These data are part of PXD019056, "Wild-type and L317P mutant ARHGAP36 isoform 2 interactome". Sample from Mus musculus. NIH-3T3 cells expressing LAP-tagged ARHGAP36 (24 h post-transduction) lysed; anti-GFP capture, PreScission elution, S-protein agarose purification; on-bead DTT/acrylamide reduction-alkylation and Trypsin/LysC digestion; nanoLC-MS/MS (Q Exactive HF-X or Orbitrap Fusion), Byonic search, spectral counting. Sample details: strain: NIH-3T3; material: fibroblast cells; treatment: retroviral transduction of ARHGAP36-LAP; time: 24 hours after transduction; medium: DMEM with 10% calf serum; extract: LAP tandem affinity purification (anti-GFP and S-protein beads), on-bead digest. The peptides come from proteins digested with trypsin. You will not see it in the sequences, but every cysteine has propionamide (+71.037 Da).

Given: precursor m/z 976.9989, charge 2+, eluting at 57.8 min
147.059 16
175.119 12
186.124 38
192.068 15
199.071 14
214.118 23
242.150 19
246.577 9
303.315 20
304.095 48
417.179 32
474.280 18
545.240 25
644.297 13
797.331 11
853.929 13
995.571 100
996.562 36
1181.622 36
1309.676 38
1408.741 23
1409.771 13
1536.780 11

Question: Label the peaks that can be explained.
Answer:
147.059 a1
175.119 y1
242.150 int LQ
304.095 b2
417.179 b3
474.280 y3
545.240 b4
644.297 b5
995.571 y8
1181.622 y10
1309.676 y11
1408.741 y12

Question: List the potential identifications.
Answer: CELQVQGEPPEVVWLR - confident

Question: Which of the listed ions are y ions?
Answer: y1, y3, y8, y10, y11 and y12.

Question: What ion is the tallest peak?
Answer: The peak at m/z 995.571 is y8: the last 8 residues (PPEVVWLR), charge 1+.